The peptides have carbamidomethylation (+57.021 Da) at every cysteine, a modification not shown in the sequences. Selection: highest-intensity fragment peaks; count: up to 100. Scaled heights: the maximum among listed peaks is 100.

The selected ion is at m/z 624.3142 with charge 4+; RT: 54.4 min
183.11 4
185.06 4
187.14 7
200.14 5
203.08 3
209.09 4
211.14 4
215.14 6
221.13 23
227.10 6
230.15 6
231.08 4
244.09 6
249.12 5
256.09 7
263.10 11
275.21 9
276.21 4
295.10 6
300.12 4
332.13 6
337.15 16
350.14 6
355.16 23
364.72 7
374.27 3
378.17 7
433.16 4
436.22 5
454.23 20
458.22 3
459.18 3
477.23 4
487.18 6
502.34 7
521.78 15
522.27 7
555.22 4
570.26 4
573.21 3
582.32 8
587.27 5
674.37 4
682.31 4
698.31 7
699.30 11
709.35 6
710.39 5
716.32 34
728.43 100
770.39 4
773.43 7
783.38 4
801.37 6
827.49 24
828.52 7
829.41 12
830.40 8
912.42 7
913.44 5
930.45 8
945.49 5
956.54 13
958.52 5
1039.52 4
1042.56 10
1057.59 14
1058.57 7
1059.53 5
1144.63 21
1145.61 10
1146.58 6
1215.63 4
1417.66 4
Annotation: 728.43 -> y6 | 716.32 -> b7 | 827.49 -> y7 | 355.16 -> internal PEQ | 221.13 -> internal TF-CO | 1144.63 -> y10 | 454.23 -> internal VPEQ | 337.15 -> internal PEQ-H2O | 1057.59 -> y9 | 956.54 -> y8 | 829.41 -> b8 | 699.30 -> b7-NH3 | 263.10 -> internal FD | 275.21 -> y2 | 582.32 -> internal PEQVK | 930.45 -> b9 | 502.34 -> y4 | 522.27 -> y14+++ | 364.72 -> y6++ | 187.14 -> internal IT-CO | 698.31 -> b7-H2O | 350.14 -> internal FDS | 230.15 -> b2 | 215.14 -> internal IT | 332.13 -> internal FDS-H2O | 709.35 -> y13++ | 1059.53 -> b10-H2O | 249.12 -> internal TF | 913.44 -> b9-NH3 | 945.49 -> y17-H2O++ | 587.27 -> b6 | 783.38 -> b22+++ | 1215.63 -> y11 | 477.23 -> internal ITFD | 374.27 -> y3
Sequences that fit:
1) TKENGGEITFDSASTEVPEQVKK (0.99)
Modified residues: none | Monoisotopic mass: 2493.2235 Da | Mass error: +1.7 ppm | Matched intensity: 68% | Cleavages seen: 16 of 22 | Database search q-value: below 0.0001 | Organism: Streptococcus pneumoniae | Measured neutral mass: 2493.228 Da

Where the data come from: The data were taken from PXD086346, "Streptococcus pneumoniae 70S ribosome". This sample is of Streptococcus pneumoniae TIGR4 origin. Conditions of this sample: strain: TIGR4; material: purified 70S ribosome; genotype: wild type; extract: in-gel trypsin digest, three gel slices. Enzymatic digestion was performed using trypsin. Mass spectrometer used: Q Exactive HF.